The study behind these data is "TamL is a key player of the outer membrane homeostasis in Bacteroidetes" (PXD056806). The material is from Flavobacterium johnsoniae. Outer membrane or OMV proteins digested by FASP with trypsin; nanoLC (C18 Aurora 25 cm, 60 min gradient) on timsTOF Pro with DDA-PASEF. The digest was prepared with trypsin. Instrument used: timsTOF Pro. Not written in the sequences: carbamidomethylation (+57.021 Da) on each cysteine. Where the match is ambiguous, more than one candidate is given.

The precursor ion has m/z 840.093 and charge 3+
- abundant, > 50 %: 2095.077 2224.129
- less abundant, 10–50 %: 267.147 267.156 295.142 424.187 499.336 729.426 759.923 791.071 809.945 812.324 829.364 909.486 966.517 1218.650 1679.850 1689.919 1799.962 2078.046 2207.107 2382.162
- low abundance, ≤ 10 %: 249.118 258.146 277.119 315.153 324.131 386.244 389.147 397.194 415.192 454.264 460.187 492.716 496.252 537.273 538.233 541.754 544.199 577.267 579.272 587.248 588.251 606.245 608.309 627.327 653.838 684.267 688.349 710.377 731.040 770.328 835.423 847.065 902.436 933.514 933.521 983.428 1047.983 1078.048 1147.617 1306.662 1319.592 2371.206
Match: FFEYNQATVLSAVDGFTEPVKR 0.99
Modified residues: none
Calculated mass: 2517.2540 Da
Bonds covered: 12 of 21
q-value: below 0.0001
From protein: Putative porin (SAMN05444388_11364, A0A1M5UA42)
Organism: Flavobacterium johnsoniae
Precursor neutral mass: 2517.257 Da
Order taken from the database: T8-S11, V13-D14, G15-F16, T17-E18, P19-R22
Explained peaks: 499.336 (y4), 729.426 (y6), 933.514 (y8), 1147.617 (y10), 1218.650 (y11), 809.945 (y15 2+), 1689.919 (y16), 909.486 (y17 2+), 966.517 (y18 2+), 2095.077 (y19), 2224.129 (y20), 2371.206 (y21), 791.071 (y21 3+), 295.142 (b2), 424.187 (b3), 587.248 (b4), 829.364 (b6), 1799.962 (y17-H2O), 2078.046 (y19-NH3), 2207.107 (y20-NH3), 684.267 (b5-NH3), 812.324 (b6-NH3), 983.428 (b8-H2O), 267.147 (a2), 258.146 (int. SAV), 277.119 (int. FE), 415.192 (int. NQAT), 454.264 (int. EPVK)